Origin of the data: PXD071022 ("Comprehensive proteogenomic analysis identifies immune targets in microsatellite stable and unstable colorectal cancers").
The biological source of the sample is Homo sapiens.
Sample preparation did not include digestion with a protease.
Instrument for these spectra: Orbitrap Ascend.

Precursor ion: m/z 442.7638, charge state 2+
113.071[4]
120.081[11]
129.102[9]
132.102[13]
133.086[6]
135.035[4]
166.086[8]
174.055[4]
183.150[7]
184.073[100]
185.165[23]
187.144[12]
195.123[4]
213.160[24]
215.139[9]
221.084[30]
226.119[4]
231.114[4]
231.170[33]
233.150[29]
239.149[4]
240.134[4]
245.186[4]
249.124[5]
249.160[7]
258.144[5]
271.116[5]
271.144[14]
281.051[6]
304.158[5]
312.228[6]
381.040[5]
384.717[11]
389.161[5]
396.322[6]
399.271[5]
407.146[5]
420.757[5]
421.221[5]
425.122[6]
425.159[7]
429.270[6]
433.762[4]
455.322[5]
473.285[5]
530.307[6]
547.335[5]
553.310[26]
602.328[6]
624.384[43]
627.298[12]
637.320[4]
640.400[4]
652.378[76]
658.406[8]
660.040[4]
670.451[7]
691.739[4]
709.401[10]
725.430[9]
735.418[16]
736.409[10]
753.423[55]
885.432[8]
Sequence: RPELGVTL (0.90)
Mods: none | Formula: C39H69N11O12 | Error: +0.4 ppm | Bond coverage: 3 of 7 | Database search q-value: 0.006 | Protein: Glycogenin-1 (GYG1, P46976) | Neutral mass: 883.513 Da | Residues whose order the peaks leave open: R1-G5
Explained peaks: y1 132.10, y2 233.15, b5 553.31, b6 652.38, b7 753.42, y2-H2O 215.14, b4-NH3++ 240.13, b7-H2O 735.42, a6 624.38, a7 725.43, precursor-H2O++ 433.76, internal GVT 258.14